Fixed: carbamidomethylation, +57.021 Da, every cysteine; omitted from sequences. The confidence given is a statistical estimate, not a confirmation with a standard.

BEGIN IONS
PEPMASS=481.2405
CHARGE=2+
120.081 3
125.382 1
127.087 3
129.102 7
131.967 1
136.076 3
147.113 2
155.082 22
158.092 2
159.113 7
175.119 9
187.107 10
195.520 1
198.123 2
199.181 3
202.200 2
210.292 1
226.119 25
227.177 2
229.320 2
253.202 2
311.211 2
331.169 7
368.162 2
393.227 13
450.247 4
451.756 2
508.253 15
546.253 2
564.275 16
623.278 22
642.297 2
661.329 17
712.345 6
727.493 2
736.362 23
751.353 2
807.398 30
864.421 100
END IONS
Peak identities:
| m/z | ion |
|---|---|
| 120.08 | imm F |
| 127.09 | a2 |
| 155.08 | b2 |
| 158.09 | y1-NH3 |
| 175.12 | y1 |
| 198.12 | a3 |
| 226.12 | b3 |
| 393.23 | y3 |
| 508.25 | y4 |
| 623.28 | y5 |
| 736.36 | y6 |
| 807.40 | y7 |
| 864.42 | y8 |
Likeliest peptide: PGALDDFAR
Certainty: 99%
PTMs: none | Monoisotopic mass: 960.4665 Da | Precursor error: -0.0 ppm | Share of listed intensity explained: 71% | Cleavages seen: 7 of 8 | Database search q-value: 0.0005 | Protein match: 97 kDa heat shock protein isoform X1 (LOC113508321, A0A7E5X348) | Organism: Trichoplusia ni

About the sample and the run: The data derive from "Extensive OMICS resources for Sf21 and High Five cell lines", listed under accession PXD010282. The study's record names Spodoptera frugiperda and Trichoplusia ni. Experimental condition: strain: High Five; material: cells; extract: tryptic peptides, high pH reversed-phase prefractionated; method: MaxQuant Andromeda peak list, HCD FTMS. The digestion used trypsin. Fragment peaks have been charge-reduced to 1+ wherever their charge could be determined.